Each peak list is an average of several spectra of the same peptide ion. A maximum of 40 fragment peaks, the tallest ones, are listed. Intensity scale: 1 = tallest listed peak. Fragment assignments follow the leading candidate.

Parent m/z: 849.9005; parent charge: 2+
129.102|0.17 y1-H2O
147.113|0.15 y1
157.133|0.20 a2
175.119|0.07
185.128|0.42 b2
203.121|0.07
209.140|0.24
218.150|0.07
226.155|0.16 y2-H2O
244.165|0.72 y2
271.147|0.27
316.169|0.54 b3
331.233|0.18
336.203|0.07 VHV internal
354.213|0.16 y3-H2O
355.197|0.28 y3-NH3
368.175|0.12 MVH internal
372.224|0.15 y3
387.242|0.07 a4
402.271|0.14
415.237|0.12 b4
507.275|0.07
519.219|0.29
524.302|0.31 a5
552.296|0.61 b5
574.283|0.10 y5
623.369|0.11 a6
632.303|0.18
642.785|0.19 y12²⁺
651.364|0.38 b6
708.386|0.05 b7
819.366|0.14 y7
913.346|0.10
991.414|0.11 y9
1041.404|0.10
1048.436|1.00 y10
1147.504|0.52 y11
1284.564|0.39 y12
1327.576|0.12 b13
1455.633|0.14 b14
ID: ALMVHVGGDNMSDQPK
Match confidence: 0.99
Mods: none; Formula: C70H115N21O24S2; Calculated monoisotopic mass: 1697.7865 Da; Matched intensity: 81%; Source protein: Superoxide dismutase [Cu-Zn] (sodC, P0AGD1); Taxon: Escherichia coli; Order taken from the database: A1-L2, G8-D9, N10-M11, S12-D13

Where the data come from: Sample from Escherichia coli. Peptides were fragmented with HCD.